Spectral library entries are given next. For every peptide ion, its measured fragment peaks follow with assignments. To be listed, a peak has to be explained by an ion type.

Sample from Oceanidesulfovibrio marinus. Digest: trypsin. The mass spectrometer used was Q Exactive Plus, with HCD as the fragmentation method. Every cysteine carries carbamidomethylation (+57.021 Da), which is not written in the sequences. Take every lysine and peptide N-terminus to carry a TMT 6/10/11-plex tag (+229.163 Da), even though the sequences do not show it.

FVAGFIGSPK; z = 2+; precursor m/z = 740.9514
    (120.081,15) (immonium F)
    (230.170,100) (cleaved tag)
    (349.244,10) (a1)
    (376.275,61) (y1)
    (377.238,41) (b1)
    (473.328,65) (y2)
    (476.306,33) (b2)
    (547.343,24) (b3)
    (560.359,9) (y3)
    (604.366,12) (b4)
    (617.382,35) (y4)
    (723.440,9) (a5)
    (730.466,13) (y5)
    (731.948,10) (precursor-H2O 2+)
    (751.433,20) (b5)
    (864.517,15) (b6)
    (921.544,6) (b7)
    (934.557,15) (y7)
    (1005.594,19) (y8)
    (1008.572,15) (b8)
    (1104.664,12) (y9)
Confidence in the match: 0.99

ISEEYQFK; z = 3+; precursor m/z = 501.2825
    (101.071,11) (immonium Q)
    (102.055,10) (immonium E)
    (120.081,25) (immonium F)
    (136.076,100) (immonium Y)
    (230.170,25) (cleaved tag)
    (262.175,3) (y2 2+)
    (292.129,5) (int(YQ))
    (315.259,3) (a1)
    (343.253,10) (b1)
    (376.275,47) (y1)
    (430.285,6) (b2)
    (523.343,56) (y2)
    (531.333,3) (a3)
    (559.328,20) (b3)
    (634.375,16) (y3-NH3)
    (651.401,9) (y3)
    (660.375,10) (a4)
    (670.361,3) (b4-H2O)
    (688.370,59) (b4)
    (823.439,3) (a5)
    (851.433,10) (b5)
    (979.488,3) (b6)
Confidence in the match: 0.99

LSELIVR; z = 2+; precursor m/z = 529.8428
    (112.087,5) (immonium R-NH3)
    (157.108,3) (y1-H2O)
    (158.092,14) (y1-NH3)
    (175.119,100) (y1)
    (213.159,2) (int(IV))
    (230.170,40) (cleaved tag)
    (257.160,20) (y2-NH3)
    (274.186,5) (y2)
    (315.258,10) (a1)
    (330.165,2) (int(SEL))
    (343.253,16) (b1)
    (370.244,3) (y3-NH3)
    (387.271,2) (y3)
    (430.285,6) (b2)
    (500.355,17) (y4)
    (520.837,8) (precursor-H2O 2+)
    (559.328,24) (b3)
    (629.397,3) (y5)
    (644.419,2) (a4)
    (672.411,42) (b4)
    (716.429,19) (y6)
    (757.499,3) (a5)
    (785.495,41) (b5)
    (884.567,14) (b6)
Confidence in the match: 0.99

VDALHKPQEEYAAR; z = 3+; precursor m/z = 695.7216
    (110.071,8) (immonium H)
    (112.087,8) (immonium R-NH3)
    (158.092,9) (y1-NH3)
    (175.119,71) (y1)
    (230.170,91) (cleaved tag)
    (301.242,7) (a1)
    (329.238,13) (b1)
    (444.265,36) (b2)
    (480.256,16) (y4)
    (515.298,10) (b3)
    (561.854,100) (b6 2+)
    (609.299,8) (y5)
    (628.385,17) (b4)
    (660.859,23) (y9 2+)
    (689.718,10) (precursor-H2O 3+)
    (729.383,11) (y10 2+)
    (738.929,10) (b9 2+)
    (765.447,13) (b5)
    (803.450,11) (b10 2+)
    (821.449,28) (y12 2+)
    (878.961,14) (y13 2+)
    (956.013,12) (b13 2+)
    (963.452,59) (y8)
Confidence in the match: 0.99

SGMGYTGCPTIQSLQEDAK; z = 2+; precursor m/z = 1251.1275
    (230.170,34) (cleaved tag)
    (289.206,3) (a1)
    (317.201,10) (b1)
    (374.223,7) (b2)
    (376.275,28) (y1)
    (447.312,100) (y2)
    (477.269,6) (a3)
    (505.263,14) (b3)
    (562.285,12) (b4)
    (562.339,21) (y3)
    (691.382,13) (y4)
    (697.353,8) (a5)
    (725.348,20) (b5)
    (798.403,3) (a6)
    (802.413,3) (y5-NH3)
    (819.440,15) (y5)
    (826.396,19) (b6)
    (883.417,9) (b7)
    (932.525,7) (y6)
    (1015.452,12) (a8)
    (1019.557,17) (y7)
    (1043.448,35) (b8)
    (1129.604,3) (y8-H2O)
    (1130.587,5) (y8-NH3)
    (1147.615,20) (y8)
    (1241.546,8) (b10)
    (1242.119,16) (precursor-H2O 2+)
    (1242.619,30) (precursor-NH3 2+)
    (1260.698,6) (y9)
    (1326.641,2) (a11)
    (1336.626,3) (b11-H2O)
    (1354.633,12) (b11)
    (1458.799,28) (y11)
    (1482.691,9) (b12)
    (1569.728,4) (b13)
    (1618.827,3) (y12)
    (1675.851,10) (y13)
    (1682.802,4) (b14)
    (1776.899,7) (y14)
    (1810.856,3) (b15)
    (1939.915,4) (b16)
    (1996.981,3) (y16)
    (2054.935,13) (b17)
    (2125.962,3) (b18)
Confidence in the match: 0.99